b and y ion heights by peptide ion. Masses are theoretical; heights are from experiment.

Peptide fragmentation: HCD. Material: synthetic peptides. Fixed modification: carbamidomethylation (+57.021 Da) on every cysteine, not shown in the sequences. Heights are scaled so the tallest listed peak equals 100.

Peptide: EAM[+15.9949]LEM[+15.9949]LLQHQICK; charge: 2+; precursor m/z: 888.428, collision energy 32
147.113	17	y1
201.087	18	b2
307.143	100	y2
348.122	45	b3
420.228	24	y3
548.286	26	y4
685.345	75	y5
788.388	19	y12^2
813.404	29	y6
850.369	12	b7
926.488	55	y7
1039.572	37	y8
1186.607	34	y9
1315.650	22	y10
1356.629	20	b11

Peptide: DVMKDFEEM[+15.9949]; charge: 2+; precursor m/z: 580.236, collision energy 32
166.053	100	y1
215.103	41	b2
295.096	13	y2
346.143	4	b3
424.138	3	y3
474.238	4	b4
589.265	14	b5
686.234	2	y5
736.333	10	b6
814.329	22	y6
865.376	9	b7
945.369	50	y7
994.419	6	b8

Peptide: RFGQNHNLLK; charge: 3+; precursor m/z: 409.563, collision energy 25
147.113	31	y1
260.197	6	y2
304.177	2	b2
312.695	10	y5^2
361.198	4	b3
369.716	3	y6^2
370.683	16	b6^2
373.281	3	y3
427.704	100	b7^2
484.246	99	b8^2
487.324	12	y4
489.257	9	b4
535.791	2	y9^2
540.789	22	b9^2
603.300	12	b5
624.383	5	y5
738.426	2	y6
740.359	3	b6

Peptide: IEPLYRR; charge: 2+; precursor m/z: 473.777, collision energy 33
175.119	43	y1
243.134	10	b2
331.220	2	y2
352.714	100	y5^2
417.235	13	y6^2
494.283	5	y3
607.367	3	y4
704.420	27	y5
772.435	3	b6
833.463	2	y6

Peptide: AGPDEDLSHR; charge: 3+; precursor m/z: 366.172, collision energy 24
129.066	24	b2
156.593	2	y2^2
175.119	11	y1
200.109	7	y3^2
256.651	16	y4^2
312.178	18	y2
314.164	4	y5^2
378.685	11	y6^2
399.210	49	y3
436.199	64	y7^2
484.725	100	y8^2
512.294	22	y4
513.236	69	y9^2
585.215	2	b6
627.321	27	y5
756.363	24	y6
871.390	33	y7

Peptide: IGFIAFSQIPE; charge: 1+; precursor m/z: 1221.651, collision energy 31
171.113	2	b2
245.113	60	y2
318.181	100	b3
358.197	8	y3
431.265	29	b4
502.302	57	b5
649.371	50	b6
736.403	14	b7
864.461	86	b8
977.545	28	b9

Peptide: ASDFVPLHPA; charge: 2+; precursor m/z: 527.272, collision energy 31
159.076	13	b2
187.108	11	y2
267.655	4	y5^2
274.103	32	b3
317.190	2	y6^2
324.167	20	y3
421.172	20	b4
437.251	2	y4
520.240	6	b5
534.303	100	y5
633.372	24	y6
780.440	9	y7
895.467	12	y8
982.499	1	y9

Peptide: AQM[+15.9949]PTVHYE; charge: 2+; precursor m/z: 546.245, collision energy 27
200.103	55	b2
311.124	7	y2
347.138	28	b3
373.179	3	y6^2
391.187	2	b7^2
446.697	23	y7^2
448.183	17	y3
510.726	8	y8^2
547.251	5	y4
648.299	4	y5
745.352	100	y6
781.366	4	b7
892.387	62	y7

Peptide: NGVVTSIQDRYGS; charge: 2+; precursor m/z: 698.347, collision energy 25
136.074	1	Y immonium
172.072	24	b2
271.140	100	b3
326.135	2	y3
370.208	21	b4
471.256	5	b5
482.236	5	y4
513.746	2	y9^2
535.783	1	b10^2
558.288	2	b6
563.280	4	y10^2
597.263	10	y5
617.315	1	b11^2
645.826	2	b12^2
671.372	2	b7
725.321	22	y6
838.405	14	y7
925.437	33	y8
1026.485	70	y9
1070.559	3	b10
1125.553	76	y10
1224.622	2	y11

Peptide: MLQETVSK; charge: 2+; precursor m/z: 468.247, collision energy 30
147.113	7	y1
234.145	28	y2
245.132	25	b2
333.213	11	y3
346.185	3	y6^2
373.190	4	b3
402.727	8	y7^2
434.261	23	y4
563.304	37	y5
691.362	100	y6
804.446	52	y7

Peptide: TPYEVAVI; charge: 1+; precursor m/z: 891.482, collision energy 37
132.102	2	y1
199.108	36	b2
362.171	65	b3
491.214	100	b4
590.282	16	b5
661.319	10	b6